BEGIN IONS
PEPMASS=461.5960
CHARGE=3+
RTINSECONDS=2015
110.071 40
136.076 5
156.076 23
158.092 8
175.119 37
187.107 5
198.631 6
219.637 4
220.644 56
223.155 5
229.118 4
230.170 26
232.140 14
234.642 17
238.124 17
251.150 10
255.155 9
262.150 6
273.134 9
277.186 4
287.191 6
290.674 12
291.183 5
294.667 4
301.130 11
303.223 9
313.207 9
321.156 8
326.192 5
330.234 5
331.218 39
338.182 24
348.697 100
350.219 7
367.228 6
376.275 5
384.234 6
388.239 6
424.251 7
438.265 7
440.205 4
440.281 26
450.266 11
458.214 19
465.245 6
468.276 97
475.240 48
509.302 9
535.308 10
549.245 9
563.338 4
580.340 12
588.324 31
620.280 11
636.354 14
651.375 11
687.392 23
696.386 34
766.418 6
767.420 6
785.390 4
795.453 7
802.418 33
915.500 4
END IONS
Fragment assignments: 110.071 imm H, 136.076 imm Y, 158.092 y1-NH3+, 175.119 y1+, 223.155 internal HI-CO, 229.118 internal ID, 230.170 cleaved tag, 234.642 b2++, 238.124 y3++, 251.150 internal HI, 273.134 internal HY-CO, 291.183 b3++, 294.667 y4++, 301.130 internal HY, 303.223 a1+, 321.156 y2-NH3+, 331.218 b1+, 338.182 y2+, 348.697 b4++, 350.219 internal VIH, 440.281 a2+, 450.266 b2-H2O+, 458.214 y3-NH3+, 465.245 internal HIDV, 468.276 b2+, 475.240 y3+, 588.324 y4+, 687.392 y5+, 696.386 b4+, 785.390 y6-NH3+, 795.453 b5+, 802.418 y6+, 915.500 y7+
Candidate: (tmt)-THIDVIHYR
Match confidence: 0.99
Chemical formula: C60[13C]4H100N17[15N]O16 | Calculated monoisotopic mass: 1381.7669 Da | Mass error: -0.5 ppm | Matched intensity: 71% | Neutral mass: 1381.766 Da | Residues whose order the peaks leave open: none

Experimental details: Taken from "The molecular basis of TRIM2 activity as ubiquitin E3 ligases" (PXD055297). Species in the dataset: Homo sapiens and Mus musculus. The study identifies ubiquitination substrates of the E3 ligase TRIM2 with ubiquitin-specific proximity labelling and TMT proteomics in transfected HEK293-T cells, maps TMEM106B ubiquitination sites and interactors, and profiles the full proteome of wild type versus TRIM2/TRIM3 double knockout mouse stem cell-derived neurons. Recorded for this sample: method: TMT isobaric labelling, high pH reversed-phase fractionation, nanoLC-MS/MS DDA; fraction: fraction 11. Peptides were generated by digestion with trypsin. Fragmentation mode: HCD.